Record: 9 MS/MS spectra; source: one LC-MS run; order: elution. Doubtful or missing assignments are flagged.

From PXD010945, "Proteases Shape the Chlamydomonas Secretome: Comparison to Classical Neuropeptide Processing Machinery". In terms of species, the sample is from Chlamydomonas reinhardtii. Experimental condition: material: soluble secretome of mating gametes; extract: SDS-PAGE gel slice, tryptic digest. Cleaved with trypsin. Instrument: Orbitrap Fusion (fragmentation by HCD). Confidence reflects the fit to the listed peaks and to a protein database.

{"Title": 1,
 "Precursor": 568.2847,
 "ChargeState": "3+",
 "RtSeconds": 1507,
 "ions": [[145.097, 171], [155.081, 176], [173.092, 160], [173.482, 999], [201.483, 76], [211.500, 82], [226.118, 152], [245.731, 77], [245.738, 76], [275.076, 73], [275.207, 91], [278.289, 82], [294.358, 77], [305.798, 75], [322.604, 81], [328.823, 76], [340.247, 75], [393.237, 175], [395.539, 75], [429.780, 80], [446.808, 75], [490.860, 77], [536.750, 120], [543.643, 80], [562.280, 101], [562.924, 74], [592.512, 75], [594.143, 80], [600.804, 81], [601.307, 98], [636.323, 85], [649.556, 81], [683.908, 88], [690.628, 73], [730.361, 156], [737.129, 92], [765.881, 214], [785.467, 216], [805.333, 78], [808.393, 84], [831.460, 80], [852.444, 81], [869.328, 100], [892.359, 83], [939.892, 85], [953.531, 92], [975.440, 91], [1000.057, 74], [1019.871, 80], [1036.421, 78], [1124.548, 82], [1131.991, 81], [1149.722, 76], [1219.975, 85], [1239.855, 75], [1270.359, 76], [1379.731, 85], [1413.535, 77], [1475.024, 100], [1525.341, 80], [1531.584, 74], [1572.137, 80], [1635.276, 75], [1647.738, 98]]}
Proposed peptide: ATASTAGDQDPHIYKK [90%]
Share of listed intensity explained: 27%
Precursor neutral mass: 1701.832 Da
Assigned peaks: 145.097 = a2 | 155.081 = b2-H2O | 173.092 = b2 | 226.118 = b3-H2O | 275.207 = y2 | 393.237 = y6^2 | 562.280 = parent-H2O^3 | 600.804 = y10^2 | 601.307 = y10^2 13C | 636.323 = y11^2 | 730.361 = y13^2 | 765.881 = y14^2 | 785.467 = y6

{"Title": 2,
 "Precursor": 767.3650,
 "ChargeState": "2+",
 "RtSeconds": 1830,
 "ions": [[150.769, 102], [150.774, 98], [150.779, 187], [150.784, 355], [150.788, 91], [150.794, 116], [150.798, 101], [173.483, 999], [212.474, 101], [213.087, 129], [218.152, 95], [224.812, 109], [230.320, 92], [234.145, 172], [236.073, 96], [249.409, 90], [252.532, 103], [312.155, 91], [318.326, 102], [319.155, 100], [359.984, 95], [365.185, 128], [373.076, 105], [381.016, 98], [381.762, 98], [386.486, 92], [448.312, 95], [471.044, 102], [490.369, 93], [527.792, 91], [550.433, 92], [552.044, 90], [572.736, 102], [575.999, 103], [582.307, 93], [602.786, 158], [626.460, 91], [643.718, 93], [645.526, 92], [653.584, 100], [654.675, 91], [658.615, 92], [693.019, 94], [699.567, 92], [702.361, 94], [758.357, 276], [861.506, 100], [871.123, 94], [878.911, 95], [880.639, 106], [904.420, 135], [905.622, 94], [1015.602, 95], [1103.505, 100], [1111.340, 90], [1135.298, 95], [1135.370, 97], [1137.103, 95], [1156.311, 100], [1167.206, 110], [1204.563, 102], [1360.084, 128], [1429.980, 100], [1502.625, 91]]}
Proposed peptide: ETVTAQSDHTVMSK [90%]
Share of listed intensity explained: 18%
Precursor neutral mass: 1532.715 Da
Assigned peaks: 213.087 = b2-H2O | 234.145 = y2 | 312.155 = b3-H2O | 365.185 = y3 | 602.786 = y11^2 | 702.361 = y6 | 758.357 = parent-H2O^2 | 904.420 = y8 | 1103.505 = y10 | 1204.563 = y11

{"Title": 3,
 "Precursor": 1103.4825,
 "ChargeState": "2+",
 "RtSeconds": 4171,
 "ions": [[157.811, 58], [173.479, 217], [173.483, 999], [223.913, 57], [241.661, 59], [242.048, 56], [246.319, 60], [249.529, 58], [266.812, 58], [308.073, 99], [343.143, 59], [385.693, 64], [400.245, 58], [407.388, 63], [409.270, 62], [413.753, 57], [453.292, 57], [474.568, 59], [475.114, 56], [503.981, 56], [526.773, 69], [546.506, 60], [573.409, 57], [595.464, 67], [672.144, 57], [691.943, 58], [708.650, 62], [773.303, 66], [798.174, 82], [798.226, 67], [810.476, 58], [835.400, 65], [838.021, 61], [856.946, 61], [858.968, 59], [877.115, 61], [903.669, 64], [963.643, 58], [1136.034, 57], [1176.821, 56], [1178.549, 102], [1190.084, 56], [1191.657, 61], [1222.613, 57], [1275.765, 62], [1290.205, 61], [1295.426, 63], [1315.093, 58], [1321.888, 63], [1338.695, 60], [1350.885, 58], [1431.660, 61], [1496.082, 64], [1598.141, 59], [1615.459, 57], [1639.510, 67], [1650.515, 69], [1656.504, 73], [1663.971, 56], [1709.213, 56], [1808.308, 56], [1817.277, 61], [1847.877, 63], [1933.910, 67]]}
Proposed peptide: M[Oxidation]C[Carbamidomethyl]VSTYQAASGAGAAAM[Oxidation]EELR [60%]
Precursor neutral mass: 2204.950 Da
Assigned peaks: 308.073 = b2 | 343.143 = b3-CH4SO | 835.400 = y7 | 1178.549 = y12 | 1431.660 = y15-NH3

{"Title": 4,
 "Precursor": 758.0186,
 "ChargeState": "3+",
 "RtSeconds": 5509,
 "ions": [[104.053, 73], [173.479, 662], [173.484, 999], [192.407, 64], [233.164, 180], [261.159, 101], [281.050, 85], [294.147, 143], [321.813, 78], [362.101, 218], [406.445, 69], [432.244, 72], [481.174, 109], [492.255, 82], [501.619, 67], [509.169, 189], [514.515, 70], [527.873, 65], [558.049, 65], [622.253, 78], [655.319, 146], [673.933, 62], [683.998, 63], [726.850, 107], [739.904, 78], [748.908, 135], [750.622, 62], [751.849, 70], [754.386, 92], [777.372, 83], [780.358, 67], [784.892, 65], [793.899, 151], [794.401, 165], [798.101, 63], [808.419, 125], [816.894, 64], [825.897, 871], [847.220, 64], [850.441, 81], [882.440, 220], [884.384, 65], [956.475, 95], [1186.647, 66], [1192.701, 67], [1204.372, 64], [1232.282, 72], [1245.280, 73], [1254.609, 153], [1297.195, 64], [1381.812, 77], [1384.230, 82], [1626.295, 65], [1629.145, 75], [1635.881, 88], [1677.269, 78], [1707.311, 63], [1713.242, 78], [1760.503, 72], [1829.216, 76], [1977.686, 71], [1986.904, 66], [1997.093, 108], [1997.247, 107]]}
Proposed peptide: DDMFLPTGTDESDKLAEIM[Oxidation]K [90%]
Share of listed intensity explained: 31%
Precursor neutral mass: 2271.034 Da
Assigned peaks: 104.053 = imm M | 294.147 = y2 | 362.101 = b3 | 481.174 = a4 | 509.169 = b4 | 622.253 = b5 | 726.850 = y13^2 | 777.372 = y14^2 | 793.899 = y15-CH4SO^2 | 794.401 = y15-CH4SO^2 13C | 816.894 = y15-H2O^2 | 825.897 = y15^2 | 850.441 = y16-CH4SO^2 | 882.440 = y16^2

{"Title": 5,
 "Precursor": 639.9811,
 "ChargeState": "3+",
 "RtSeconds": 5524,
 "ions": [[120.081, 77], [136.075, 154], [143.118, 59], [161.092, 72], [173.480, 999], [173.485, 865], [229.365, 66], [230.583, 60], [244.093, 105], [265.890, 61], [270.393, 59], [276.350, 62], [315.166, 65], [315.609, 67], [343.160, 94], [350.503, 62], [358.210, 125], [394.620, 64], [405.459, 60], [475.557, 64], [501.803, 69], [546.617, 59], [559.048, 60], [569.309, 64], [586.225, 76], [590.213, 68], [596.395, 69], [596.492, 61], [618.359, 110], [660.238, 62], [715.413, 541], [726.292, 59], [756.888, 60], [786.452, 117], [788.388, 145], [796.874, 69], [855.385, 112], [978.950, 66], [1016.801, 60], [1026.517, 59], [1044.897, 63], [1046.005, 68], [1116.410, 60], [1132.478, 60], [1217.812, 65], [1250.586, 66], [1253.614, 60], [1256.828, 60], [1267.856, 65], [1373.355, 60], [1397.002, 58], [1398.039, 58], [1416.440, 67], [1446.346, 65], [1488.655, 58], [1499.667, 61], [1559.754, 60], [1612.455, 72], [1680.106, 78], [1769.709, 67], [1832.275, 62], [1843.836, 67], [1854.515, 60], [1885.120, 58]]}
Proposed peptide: GGEVPM[Oxidation]DETSLAPPFLNK [90%]
Share of listed intensity explained: 23%
Precursor neutral mass: 1916.921 Da
Assigned peaks: 120.081 = imm F | 244.093 = b3 | 315.166 = a4 | 343.160 = b4 | 358.210 = y6^2 | 569.309 = PPFLN internal | 590.213 = PM[Oxidation]DET internal | 618.359 = y5 | 715.413 = y6 | 786.452 = y7 | 788.388 = y14^2 | 1132.478 = b11

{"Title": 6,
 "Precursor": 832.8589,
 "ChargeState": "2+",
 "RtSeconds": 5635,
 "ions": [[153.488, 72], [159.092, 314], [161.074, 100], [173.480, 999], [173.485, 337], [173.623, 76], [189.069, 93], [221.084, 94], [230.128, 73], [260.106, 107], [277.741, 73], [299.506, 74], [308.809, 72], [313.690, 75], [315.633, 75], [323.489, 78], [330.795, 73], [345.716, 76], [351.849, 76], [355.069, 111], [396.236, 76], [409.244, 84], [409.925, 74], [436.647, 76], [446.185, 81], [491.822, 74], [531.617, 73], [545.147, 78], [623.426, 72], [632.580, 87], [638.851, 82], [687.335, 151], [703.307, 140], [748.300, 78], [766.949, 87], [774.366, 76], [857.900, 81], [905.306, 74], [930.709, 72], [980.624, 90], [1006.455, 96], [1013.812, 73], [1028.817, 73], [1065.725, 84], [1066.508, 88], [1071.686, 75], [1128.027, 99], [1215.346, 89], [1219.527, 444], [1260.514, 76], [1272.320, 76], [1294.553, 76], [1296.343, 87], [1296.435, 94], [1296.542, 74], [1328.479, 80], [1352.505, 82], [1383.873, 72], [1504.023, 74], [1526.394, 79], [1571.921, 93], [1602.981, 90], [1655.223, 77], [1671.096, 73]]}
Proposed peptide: GMAWGC[Carbamidomethyl]DLSYDYVK [90%]
Share of listed intensity explained: 22%
Precursor neutral mass: 1663.703 Da
Assigned peaks: 159.092 = imm W | 161.074 = a2 | 189.069 = b2 | 260.106 = b3 | 409.244 = y3 | 446.185 = b4 | 687.335 = y5 | 703.307 = y11^2 | 774.366 = y6 | 1219.527 = y10

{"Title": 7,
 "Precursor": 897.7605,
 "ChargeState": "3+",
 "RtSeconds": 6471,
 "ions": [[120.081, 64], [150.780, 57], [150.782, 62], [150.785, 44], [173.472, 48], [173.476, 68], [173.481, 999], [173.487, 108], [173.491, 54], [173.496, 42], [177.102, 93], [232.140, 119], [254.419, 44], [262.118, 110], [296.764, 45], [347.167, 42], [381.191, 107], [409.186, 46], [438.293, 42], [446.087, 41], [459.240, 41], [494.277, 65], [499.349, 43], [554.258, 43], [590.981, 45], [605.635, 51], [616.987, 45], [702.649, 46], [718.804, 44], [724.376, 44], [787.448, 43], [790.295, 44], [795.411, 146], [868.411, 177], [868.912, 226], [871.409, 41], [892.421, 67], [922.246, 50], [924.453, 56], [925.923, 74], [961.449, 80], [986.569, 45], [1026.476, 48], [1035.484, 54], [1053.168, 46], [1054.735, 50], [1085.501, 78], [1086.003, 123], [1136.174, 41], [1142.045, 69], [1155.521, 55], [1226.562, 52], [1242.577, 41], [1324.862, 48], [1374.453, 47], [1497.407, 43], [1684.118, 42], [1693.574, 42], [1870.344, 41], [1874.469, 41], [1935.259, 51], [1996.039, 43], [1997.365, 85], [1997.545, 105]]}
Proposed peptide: GFGFITFADPAAAQAAC[Carbamidomethyl]AEPHTIDGR [90%]
Share of listed intensity explained: 35%
Precursor neutral mass: 2690.260 Da
Assigned peaks: 120.081 = imm F | 177.102 = a2 | 232.140 = y2 | 262.118 = b3 | 347.167 = y3 | 381.191 = a4 | 409.186 = b4 | 795.411 = y7 | 868.411 = y17^2 | 868.912 = y17^2 13C | 924.453 = y8 | 925.923 = y18^2 | 961.449 = y19^2 | 1035.484 = b10-H2O | 1085.501 = y21^2 | 1086.003 = y21^2 13C | 1142.045 = y22^2 | 1155.521 = y10 | 1226.562 = y11

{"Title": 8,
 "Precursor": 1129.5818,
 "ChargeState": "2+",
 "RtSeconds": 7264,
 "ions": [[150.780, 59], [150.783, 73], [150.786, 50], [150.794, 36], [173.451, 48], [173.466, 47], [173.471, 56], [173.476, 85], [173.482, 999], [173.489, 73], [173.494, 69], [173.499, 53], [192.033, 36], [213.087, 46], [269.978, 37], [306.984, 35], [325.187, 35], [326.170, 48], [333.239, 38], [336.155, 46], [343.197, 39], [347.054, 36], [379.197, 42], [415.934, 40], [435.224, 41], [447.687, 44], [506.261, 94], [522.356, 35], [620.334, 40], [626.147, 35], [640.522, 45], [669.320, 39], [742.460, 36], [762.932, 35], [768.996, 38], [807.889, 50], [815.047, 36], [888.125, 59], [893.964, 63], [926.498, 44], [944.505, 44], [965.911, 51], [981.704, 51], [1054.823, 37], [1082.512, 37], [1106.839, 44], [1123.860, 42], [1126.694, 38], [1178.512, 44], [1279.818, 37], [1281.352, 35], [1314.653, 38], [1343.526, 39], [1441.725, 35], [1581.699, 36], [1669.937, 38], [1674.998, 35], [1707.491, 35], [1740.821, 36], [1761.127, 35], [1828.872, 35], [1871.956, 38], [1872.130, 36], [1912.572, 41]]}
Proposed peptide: VATAYPDLIGEDPSNALANLTL [60%]
Precursor neutral mass: 2257.149 Da
Assigned peaks: 325.187 = b4-H2O | 343.197 = b4 | 506.261 = b5 | 926.498 = b9-H2O | 944.505 = b9 | 1314.653 = y13

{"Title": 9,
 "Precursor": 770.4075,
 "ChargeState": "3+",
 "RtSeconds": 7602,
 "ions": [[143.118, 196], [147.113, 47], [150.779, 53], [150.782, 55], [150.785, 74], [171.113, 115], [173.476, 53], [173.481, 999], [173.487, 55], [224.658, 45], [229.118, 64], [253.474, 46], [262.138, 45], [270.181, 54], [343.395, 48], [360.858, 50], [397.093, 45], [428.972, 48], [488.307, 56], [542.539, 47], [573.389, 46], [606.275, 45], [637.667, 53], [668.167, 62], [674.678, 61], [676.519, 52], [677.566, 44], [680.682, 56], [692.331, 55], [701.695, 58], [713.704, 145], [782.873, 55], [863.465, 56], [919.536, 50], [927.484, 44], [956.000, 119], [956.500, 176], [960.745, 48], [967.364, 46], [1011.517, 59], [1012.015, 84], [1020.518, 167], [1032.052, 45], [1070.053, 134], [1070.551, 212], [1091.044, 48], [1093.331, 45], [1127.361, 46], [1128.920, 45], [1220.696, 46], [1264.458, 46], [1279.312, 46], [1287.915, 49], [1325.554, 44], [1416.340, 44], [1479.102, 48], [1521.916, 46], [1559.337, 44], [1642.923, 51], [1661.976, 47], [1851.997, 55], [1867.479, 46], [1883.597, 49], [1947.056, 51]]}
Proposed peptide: AVVEGELDKIC[Carbamidomethyl]HEILDLLDK [90%]
Share of listed intensity explained: 34%
Precursor neutral mass: 2308.201 Da
Assigned peaks: 143.118 = a2 | 147.113 = y1 | 171.113 = b2 | 262.138 = y2 | 270.181 = b3 | 488.307 = y4 | 680.682 = y17^3 | 713.704 = y18^3 | 927.484 = y15^2 | 956.000 = y16^2 | 956.500 = y16^2 13C | 1011.517 = y17-H2O^2 | 1012.015 = y17-H2O^2 13C | 1020.518 = y17^2 | 1070.053 = y18^2 | 1070.551 = y18^2 13C